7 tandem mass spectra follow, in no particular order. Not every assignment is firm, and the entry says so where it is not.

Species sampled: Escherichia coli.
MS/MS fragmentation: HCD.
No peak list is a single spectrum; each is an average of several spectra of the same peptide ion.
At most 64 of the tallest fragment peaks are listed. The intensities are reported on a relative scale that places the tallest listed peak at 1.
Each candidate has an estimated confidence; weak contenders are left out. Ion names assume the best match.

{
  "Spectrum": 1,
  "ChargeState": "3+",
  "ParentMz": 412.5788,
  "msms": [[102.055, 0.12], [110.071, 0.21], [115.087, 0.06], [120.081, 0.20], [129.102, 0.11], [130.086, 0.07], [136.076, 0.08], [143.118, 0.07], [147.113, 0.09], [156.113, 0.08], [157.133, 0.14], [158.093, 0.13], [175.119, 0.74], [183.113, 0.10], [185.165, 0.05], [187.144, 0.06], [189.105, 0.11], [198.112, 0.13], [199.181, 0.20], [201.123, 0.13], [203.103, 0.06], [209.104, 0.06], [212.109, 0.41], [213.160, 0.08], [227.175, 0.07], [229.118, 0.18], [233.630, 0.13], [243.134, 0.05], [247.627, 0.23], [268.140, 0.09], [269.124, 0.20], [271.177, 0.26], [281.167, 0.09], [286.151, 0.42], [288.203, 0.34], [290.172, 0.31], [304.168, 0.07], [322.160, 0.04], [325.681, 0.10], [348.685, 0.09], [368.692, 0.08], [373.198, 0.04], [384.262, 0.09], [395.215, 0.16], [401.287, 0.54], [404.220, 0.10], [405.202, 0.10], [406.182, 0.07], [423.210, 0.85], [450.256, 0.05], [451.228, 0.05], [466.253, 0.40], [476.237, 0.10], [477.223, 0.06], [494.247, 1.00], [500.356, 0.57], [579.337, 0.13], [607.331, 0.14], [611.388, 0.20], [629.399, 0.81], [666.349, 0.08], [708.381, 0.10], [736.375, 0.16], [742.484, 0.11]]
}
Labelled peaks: 494.247 [b4] | 423.210 [b3] | 629.399 [y5] | 175.119 [y1] | 500.356 [y4] | 401.287 [y3] | 286.151 [b2] | 212.109 [b3(2+)] | 466.253 [b8-NH3(2+)] | 288.203 [y2] | 271.177 [y2-NH3] | 247.627 [b4(2+)] | 110.071 [imm. H] | 611.388 [y5-H2O] | 269.124 [b2-NH3] | 199.181 [int(LI-CO)] | 229.118 [int(EV)] | 736.375 [b6] | 395.215 [a3] | 607.331 [b5] | 579.337 [a5] | 201.123 [int(EV-CO)] | 158.093 [y1-NH3] | 102.055 [a1] | 742.484 [y6] | 405.202 [b3-H2O] | 708.381 [a6] | 476.237 [b4-H2O] | 384.262 [y3-NH3] | 268.140 [b2-H2O] | 213.160 [int(VL)] | 368.692 [b6(2+)] | 406.182 [b3-NH3] | 227.175 [int(LI)] | 304.168 [b5(2+)] | 203.103 [b3-H2O(2+)] | 477.223 [b4-NH3] | 209.104 [int(HA)] | 243.134 [int(IE)] | 451.228 [int(HAIE)] | 185.165 [int(VL-CO)]
Proposed sequence: ERHAIEVLIR [high]
From protein: HTH-type transcriptional regulator GalS (galS, P25748) | Residues: 104-113

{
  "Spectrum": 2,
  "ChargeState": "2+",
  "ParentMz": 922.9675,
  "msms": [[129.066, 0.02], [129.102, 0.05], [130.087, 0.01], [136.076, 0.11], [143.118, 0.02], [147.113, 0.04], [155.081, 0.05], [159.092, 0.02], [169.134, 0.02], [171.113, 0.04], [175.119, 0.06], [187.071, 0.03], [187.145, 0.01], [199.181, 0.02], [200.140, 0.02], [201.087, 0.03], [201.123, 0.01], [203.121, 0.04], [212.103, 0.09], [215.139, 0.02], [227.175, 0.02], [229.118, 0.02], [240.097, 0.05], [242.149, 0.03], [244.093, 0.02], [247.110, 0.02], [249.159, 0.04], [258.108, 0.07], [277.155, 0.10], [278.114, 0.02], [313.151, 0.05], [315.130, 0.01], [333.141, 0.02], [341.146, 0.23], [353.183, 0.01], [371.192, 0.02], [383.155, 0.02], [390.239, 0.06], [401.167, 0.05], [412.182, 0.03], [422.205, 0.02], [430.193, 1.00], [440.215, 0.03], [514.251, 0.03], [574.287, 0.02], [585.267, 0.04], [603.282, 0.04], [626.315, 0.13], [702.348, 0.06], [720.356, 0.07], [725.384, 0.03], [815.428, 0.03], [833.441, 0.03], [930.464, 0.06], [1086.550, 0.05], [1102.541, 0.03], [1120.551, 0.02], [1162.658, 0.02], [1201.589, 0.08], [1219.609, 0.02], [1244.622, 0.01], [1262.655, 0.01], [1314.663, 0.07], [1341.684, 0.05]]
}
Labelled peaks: 430.193 [y5] | 341.146 [int(PGGE)] | 626.315 [y7] | 136.076 [imm. Y] | 212.103 [int(PGG)] | 720.356 [b6] | 258.108 [b2] | 702.348 [b6-H2O] | 155.081 [int(PG)] | 240.097 [b2-H2O] | 171.113 [int(IG)] | 603.282 [b5-H2O] | 833.441 [b7] | 412.182 [y5-H2O] | 242.149 [int(QL)] | 1102.541 [b10-H2O] | 815.428 [b7-H2O] | 187.071 [int(GE)] | 725.384 [y8] | 440.215 [b4-H2O] | 201.087 [y2-H2O] | 371.192 [b3] | 244.093 [int(GGE)] | 143.118 [int(IG-CO)] | 333.141 [y4] | 1120.551 [b10] | 1219.609 [b11] | 229.118 [int(EV)] | 201.123 [int(LS)] | 353.183 [b3-H2O] | 315.130 [y4-H2O]
Proposed sequence: EQLSYVIGTEVPVPGGEA [fairly high]
From protein: D-tagatose-1,6-bisphosphate aldolase subunit GatZ (gatZ, P0C8J8) | Residues: 162-179

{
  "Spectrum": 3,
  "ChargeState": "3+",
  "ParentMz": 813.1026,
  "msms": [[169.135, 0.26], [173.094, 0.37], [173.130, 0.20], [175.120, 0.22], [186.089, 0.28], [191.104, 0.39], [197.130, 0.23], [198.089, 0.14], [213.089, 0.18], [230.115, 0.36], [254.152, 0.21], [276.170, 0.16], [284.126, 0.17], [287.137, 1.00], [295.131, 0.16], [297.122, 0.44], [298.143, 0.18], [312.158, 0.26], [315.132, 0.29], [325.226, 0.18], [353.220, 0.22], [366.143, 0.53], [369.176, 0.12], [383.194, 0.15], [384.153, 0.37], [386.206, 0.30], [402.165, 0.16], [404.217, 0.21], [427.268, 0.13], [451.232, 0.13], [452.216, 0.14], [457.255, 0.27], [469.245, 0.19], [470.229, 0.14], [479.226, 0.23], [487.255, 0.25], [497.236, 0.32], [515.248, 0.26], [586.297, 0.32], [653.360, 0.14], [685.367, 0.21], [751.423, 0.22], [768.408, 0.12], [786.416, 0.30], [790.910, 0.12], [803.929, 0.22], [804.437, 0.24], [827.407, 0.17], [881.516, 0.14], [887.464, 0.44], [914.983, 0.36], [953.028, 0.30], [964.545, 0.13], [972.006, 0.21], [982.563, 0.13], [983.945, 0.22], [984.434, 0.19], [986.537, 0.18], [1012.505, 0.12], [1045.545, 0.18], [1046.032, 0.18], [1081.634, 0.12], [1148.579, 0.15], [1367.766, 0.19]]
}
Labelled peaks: 287.137 [a3] | 297.122 [b3-H2O] | 191.104 [y2] | 384.153 [b4-H2O] | 173.094 [y2-H2O] | 230.115 [y3-H2O] | 497.236 [b5-H2O] | 953.028 [y20-H2O(2+)] | 386.206 [y5-H2O] | 315.132 [b3] | 515.248 [b5] | 487.255 [y6-H2O] | 353.220 [int(PVGV)] | 254.152 [int(PVG)] | 404.217 [y5] | 1367.766 [y14-H2O] | 402.165 [b4]
Proposed sequence: EGQSLPVGVGQPTLKVDNLTVGGTA [medium] / EGQSLPVGVGQPTLKVN[Deamidated]NLTVGGTA [very low] / EGQSLPVGVGQPTLKVNN[Deamidated]LTVGGTA [very low]

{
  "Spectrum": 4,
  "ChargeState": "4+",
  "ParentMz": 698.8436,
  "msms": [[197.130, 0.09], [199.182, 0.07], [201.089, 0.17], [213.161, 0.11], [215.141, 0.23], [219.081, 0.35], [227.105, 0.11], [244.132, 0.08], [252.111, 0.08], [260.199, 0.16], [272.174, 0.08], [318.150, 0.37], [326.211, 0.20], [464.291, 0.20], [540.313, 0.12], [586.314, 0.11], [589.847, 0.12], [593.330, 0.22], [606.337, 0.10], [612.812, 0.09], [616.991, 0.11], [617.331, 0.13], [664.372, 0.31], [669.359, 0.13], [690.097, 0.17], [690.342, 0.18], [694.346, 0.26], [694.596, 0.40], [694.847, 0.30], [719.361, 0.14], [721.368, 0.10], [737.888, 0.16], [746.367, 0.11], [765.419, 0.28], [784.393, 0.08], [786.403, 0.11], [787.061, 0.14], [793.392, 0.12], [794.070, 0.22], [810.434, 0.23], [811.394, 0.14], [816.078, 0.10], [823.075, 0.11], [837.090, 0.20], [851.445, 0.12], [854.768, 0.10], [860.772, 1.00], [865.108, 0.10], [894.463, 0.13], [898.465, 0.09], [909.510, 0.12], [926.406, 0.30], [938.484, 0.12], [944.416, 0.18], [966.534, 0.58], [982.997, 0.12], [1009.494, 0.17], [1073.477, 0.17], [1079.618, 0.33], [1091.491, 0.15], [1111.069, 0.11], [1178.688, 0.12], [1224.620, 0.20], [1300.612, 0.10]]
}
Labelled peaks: 694.596 [precursor-NH3(4+)] | 664.372 [y6] | 926.406 [b9-H2O] | 694.847 [precursor-NH3(4+)+i] | 765.419 [y7] | 694.346 [precursor-H2O(4+)] | 593.330 [y5] | 464.291 [y4] | 1224.620 [y11] | 944.416 [b9] | 1009.494 [y9] | 201.089 [b2] | 1073.477 [b10-H2O] | 737.888 [y13(2+)] | 260.199 [y2] | 1091.491 [b10] | 894.463 [y8] | 617.331 [y16(3+)+i] | 669.359 [y12(2+)] | 851.445 [y15(2+)] | 1111.069 [y20(2+)] | 786.403 [y14-NH3(2+)] | 616.991 [y16(3+)] | 1300.612 [b12-H2O] | 612.812 [y11(2+)]
Proposed sequence: EAFSHSGLDFLNHLSKDETAEGFLK [high]

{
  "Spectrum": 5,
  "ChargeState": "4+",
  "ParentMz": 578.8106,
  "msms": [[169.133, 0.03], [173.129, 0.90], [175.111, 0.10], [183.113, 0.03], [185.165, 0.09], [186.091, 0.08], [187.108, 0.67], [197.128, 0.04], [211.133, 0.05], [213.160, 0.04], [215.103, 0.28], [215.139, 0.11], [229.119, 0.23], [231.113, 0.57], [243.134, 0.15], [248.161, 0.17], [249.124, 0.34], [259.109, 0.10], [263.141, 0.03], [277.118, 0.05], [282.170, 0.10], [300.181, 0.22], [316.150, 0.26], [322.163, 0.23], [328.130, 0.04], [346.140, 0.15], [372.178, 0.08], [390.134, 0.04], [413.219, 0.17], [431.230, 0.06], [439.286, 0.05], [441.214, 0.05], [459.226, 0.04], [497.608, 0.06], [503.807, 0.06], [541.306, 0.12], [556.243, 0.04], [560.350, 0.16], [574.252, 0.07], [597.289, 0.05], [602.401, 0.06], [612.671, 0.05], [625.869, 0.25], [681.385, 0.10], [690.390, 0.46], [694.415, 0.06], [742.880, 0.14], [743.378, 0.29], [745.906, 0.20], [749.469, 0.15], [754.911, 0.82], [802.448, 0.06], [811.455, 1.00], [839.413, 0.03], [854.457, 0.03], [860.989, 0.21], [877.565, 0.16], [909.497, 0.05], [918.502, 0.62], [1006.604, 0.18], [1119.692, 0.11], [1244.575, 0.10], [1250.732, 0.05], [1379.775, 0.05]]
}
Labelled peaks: 811.455 [y13(2+)] | 754.911 [y12(2+)] | 187.108 [int(DV-CO)] | 918.502 [y15(2+)] | 690.390 [y11(2+)] | 249.124 [a2] | 215.103 [int(DV)] | 316.150 [int(SID)] | 625.869 [y10(2+)] | 229.119 [int(ID)] | 860.989 [y14(2+)] | 745.906 [y12-H2O(2+)] | 1006.604 [y8] | 248.161 [y2] | 877.565 [y7] | 560.350 [y9(2+)] | 243.134 [int(LE)] | 749.469 [y6] | 346.140 [b3-H2O] | 541.306 [y13(3+)] | 215.139 [y4-NH3(2+)] | 1119.692 [y9] | 681.385 [y11-H2O(2+)] | 259.109 [b2-H2O] | 185.165 [int(VL-CO)] | 372.178 [int(LEE)] | 574.252 [b5-H2O] | 802.448 [y13-H2O(2+)] | 503.807 [y8(2+)] | 602.401 [y5] | 1379.775 [y11] | 1250.732 [y10] | 439.286 [y7(2+)] | 277.118 [b2] | 612.671 [y15(3+)] | 909.497 [y15-H2O(2+)] | 459.226 [b4-H2O] | 213.160 [int(VL)] | 390.134 [int(EEM)]
Proposed sequence: EFSIDVLEEMLEKFRVVTK [high]
From protein: DNA-binding protein StpA (stpA, P0ACG1) | Residues: 20-38

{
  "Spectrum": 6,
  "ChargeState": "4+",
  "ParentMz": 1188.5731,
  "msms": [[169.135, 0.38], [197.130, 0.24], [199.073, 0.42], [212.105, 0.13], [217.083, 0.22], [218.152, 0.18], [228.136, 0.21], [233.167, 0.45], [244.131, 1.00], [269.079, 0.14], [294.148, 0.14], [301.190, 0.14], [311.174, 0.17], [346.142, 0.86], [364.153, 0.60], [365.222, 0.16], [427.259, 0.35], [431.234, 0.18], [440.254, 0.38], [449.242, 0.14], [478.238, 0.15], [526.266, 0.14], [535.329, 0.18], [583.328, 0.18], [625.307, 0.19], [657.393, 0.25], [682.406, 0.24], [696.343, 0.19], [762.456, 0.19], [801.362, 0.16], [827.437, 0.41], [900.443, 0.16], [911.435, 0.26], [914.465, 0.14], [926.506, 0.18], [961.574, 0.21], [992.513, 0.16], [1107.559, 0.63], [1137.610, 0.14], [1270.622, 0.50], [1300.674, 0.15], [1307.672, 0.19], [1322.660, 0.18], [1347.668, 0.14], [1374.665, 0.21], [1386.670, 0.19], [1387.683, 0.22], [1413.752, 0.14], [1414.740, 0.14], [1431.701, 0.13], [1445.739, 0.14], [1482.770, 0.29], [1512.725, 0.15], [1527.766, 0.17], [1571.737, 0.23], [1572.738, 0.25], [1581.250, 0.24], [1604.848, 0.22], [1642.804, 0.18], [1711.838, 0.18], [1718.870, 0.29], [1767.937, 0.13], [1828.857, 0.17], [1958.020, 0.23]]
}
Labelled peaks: 346.142 [b3-H2O] | 1107.559 [y10] | 364.153 [b3] | 1270.622 [y11] | 199.073 [b2-H2O] | 911.435 [y8] | 1572.738 [y13+i] | 1571.737 [y13] | 217.083 [b2] | 1387.683 [y35(3+)] | 696.343 [y6] | 625.307 [y5] | 218.152 [y2] | 1711.838 [b15-NH3] | 431.234 [int(YIGP)] | 311.174 [int(NPV)] | 1828.857 [y15] | 478.238 [y4]
Proposed sequence: ESFINPVTNDTIFIHYIGPTKPWHDWAWDYPVSQAFMEAK [fairly high]
From protein: Lipopolysaccharide glucosyltransferase WaaO (waaO, P27128) | Residues: 251-290

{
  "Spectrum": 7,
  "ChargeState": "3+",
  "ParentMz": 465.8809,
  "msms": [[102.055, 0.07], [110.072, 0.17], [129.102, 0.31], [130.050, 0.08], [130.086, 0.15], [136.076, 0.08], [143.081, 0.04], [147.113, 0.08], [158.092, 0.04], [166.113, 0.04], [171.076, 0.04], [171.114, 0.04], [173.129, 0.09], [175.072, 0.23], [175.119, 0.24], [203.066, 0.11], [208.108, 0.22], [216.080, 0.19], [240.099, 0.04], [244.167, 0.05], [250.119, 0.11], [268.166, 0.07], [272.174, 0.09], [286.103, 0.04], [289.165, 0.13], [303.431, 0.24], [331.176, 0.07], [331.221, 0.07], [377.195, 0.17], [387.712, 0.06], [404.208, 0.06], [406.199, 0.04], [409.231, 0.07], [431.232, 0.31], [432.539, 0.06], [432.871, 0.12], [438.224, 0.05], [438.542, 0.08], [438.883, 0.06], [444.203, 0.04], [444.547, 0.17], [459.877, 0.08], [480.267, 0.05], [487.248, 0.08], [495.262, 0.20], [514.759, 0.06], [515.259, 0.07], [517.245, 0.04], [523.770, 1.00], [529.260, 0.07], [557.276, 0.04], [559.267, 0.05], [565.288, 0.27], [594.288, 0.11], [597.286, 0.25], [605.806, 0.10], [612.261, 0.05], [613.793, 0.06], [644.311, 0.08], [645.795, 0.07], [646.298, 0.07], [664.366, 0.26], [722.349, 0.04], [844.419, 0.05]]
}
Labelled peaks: 523.770 [y10(2+)] | 431.232 [y8(2+)] | 565.288 [y11-CH4SO(2+)] | 597.286 [y11(2+)] | 175.119 [y1] | 175.072 [a2] | 495.262 [y9(2+)] | 444.547 [precursor-CH4SO(3+)] | 203.066 [b2] | 459.877 [precursor-H2O(3+)] | 644.311 [y6-NH3] | 102.055 [imm. E] | 331.176 [y6(2+)] | 331.221 [y2] | 515.259 [y10-NH3(2+)] | 514.759 [y10-H2O(2+)] | 387.712 [y7(2+)] | 844.419 [y8-NH3] | 166.113 [y2(2+)] | 557.276 [y5-NH3] | 286.103 [b3-CH4SO] | 158.092 [y1-NH3]
Proposed sequence: DSM[Oxidation]GQSLSGGERR [high]
From protein: Lipopolysaccharide export system ATP-binding protein LptB (lptB, P0A9V1) | Residues: 132-144